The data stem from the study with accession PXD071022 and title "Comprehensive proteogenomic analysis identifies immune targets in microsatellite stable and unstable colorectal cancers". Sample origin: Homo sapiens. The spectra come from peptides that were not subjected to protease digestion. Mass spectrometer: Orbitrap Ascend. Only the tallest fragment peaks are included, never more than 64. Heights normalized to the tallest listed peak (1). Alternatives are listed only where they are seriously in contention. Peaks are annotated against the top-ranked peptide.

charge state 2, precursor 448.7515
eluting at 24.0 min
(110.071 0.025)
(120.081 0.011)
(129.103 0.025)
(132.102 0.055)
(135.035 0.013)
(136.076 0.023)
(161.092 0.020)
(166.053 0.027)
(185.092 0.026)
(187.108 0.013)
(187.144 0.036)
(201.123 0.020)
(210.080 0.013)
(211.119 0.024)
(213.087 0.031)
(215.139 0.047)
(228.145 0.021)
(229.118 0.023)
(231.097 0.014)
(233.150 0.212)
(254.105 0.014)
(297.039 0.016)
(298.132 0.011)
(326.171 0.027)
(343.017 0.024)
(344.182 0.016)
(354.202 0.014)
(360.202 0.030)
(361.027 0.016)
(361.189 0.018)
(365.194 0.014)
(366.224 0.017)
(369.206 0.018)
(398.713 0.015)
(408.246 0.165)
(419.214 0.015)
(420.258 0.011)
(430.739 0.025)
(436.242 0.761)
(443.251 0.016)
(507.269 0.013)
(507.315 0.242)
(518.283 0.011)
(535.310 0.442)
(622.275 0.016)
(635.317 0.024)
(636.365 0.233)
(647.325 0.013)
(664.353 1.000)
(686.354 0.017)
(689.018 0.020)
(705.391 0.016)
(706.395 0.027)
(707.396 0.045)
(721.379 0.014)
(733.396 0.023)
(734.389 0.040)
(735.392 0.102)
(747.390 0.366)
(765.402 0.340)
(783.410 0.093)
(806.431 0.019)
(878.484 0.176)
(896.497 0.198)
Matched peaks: 110.071 (imm. H); 132.102 (y1); 201.123 (internal VE-CO); 211.119 (b2-NH3); 213.087 (internal ET-H2O); 215.139 (y2-H2O); 228.145 (b2); 229.118 (internal VE); 231.097 (internal ET); 233.150 (y2); 344.182 (y3-H2O); 408.246 (a4); 419.214 (b4-NH3); 436.242 (b4); 443.251 (y4-H2O); 507.315 (a5); 518.283 (b5-NH3); 535.310 (b5); 647.325 (b6-NH3); 664.353 (b6); 747.390 (b7-H2O); 765.402 (b7); 896.497 (p)
Hits:
* ARAHVETL, near certain
Chemical formula: C38H65N13O12
Calculated monoisotopic mass: 895.4876 Da
Share of listed intensity explained: 75%
Cleavages seen: 5 of 7
Protein match: Apolipoprotein A-I (APOA1, P15497)
Position in protein: 175-182
Organism: Bos taurus
Residues the ladder does not order: A1-R2, A3-H4